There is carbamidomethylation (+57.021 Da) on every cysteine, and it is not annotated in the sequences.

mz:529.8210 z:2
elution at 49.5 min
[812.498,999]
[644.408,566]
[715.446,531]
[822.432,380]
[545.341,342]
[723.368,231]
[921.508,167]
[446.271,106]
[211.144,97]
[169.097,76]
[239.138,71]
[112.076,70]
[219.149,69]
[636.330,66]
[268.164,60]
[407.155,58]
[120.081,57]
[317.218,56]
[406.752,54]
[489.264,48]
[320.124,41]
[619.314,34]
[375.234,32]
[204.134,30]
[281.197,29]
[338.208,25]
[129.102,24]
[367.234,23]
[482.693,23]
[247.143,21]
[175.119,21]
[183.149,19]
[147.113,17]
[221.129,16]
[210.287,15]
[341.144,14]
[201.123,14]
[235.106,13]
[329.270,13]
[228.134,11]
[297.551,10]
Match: VFPAVVALSR
Assignment confidence: 99%
Other candidates: none found
Modified residues: none; Chemical formula: C50H83N13O12; Calculated monoisotopic mass: 1057.6284 Da; Matched intensity: 65%; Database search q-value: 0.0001; Species: Chlamydomonas reinhardtii; Measured neutral mass: 1057.627 Da; Order not shown by the fragments: V1-F2, L8-S9
Matched peaks:
[812.498,999] [y8]
[644.408,566] [y6]
[715.446,531] [y7]
[822.432,380] [unknown]
[545.341,342] [y5]
[723.368,231] [unknown]
[921.508,167] [unknown]
[446.271,106] [y4]
[211.144,97] [unknown]
[169.097,76] [internal PA]
[239.138,71] [unknown]
[112.076,70] [unknown]
[219.149,69] [a2]
[636.330,66] [unknown]
[268.164,60] [internal PAV]
[407.155,58] [unknown]
[120.081,57] [F immonium]
[317.218,56] [unknown]
[406.752,54] [y8(2+)]
[489.264,48] [unknown]
[320.124,41] [unknown]
[619.314,34] [unknown]
[375.234,32] [y3]
[204.134,30] [unknown]
[281.197,29] [unknown]
[338.208,25] [unknown]
[129.102,24] [unknown]
[367.234,23] [internal PAVV]
[482.693,23] [unknown]
[247.143,21] [b2]
[175.119,21] [y1]
[183.149,19] [unknown]
[147.113,17] [unknown]
[221.129,16] [unknown]
[210.287,15] [unknown]
[341.144,14] [unknown]
[201.123,14] [internal LS]
[235.106,13] [unknown]
[329.270,13] [unknown]
[228.134,11] [unknown]
[297.551,10] [unknown]

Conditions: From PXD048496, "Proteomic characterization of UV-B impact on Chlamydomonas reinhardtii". The sample was sourced from Chlamydomonas reinhardtii. The sample: material: cells, membrane-enriched pellet; treatment: control (UV-B blocked); time: 16 h; medium: High Salt Medium. Digested with trypsin. The instrument in this experiment was Q Exactive HF.